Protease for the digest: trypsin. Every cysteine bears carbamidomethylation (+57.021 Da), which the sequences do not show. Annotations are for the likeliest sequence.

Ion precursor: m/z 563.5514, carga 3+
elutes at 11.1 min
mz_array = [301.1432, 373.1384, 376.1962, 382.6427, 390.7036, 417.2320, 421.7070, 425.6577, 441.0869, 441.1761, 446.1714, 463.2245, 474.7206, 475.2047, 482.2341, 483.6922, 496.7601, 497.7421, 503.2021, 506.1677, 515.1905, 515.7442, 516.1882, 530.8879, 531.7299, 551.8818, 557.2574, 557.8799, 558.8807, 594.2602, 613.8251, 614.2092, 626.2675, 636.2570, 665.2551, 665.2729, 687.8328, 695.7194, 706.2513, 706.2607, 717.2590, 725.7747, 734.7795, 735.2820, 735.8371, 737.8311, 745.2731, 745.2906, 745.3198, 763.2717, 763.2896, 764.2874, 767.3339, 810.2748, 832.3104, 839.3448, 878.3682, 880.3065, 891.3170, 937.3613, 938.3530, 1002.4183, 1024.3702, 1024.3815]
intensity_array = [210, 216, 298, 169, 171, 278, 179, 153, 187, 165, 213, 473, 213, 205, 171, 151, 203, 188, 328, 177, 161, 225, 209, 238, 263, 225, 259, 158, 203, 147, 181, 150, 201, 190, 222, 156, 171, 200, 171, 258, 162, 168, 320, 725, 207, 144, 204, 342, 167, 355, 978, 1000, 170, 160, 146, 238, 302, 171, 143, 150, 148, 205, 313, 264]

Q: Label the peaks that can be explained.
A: 376.1962 [y3 +NSR], 463.2245 [y4 +S], 706.2513 [y5 +Y[+79.9663]], 763.2717 [y6 +G], 425.6577 [y7^2 +S], 1024.3702 [y9 +SS], 706.2607 [y12^2 +SHY], 734.7795 [y13^2 +G], 763.2896 [y14^2 +G], 665.2729 [b6], 839.3448 [b8 +SS], 745.2731 [y6-18], 373.1384 [y6-18^2], 832.3104 [y7-18], 725.7747 [y13-18^2], 530.8879 [precursor-98^3], 557.8799 [precursor-17^3]

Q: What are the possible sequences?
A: YGGSHYSSSGY[+79.9663]SNSR
Match confidence: almost certain, 99%

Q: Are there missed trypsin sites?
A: Missed cleavages: none.

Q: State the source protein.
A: Serine/arginine-rich splicing factor 8 (SRSF8, Q9BRL6), residues 185 to 199.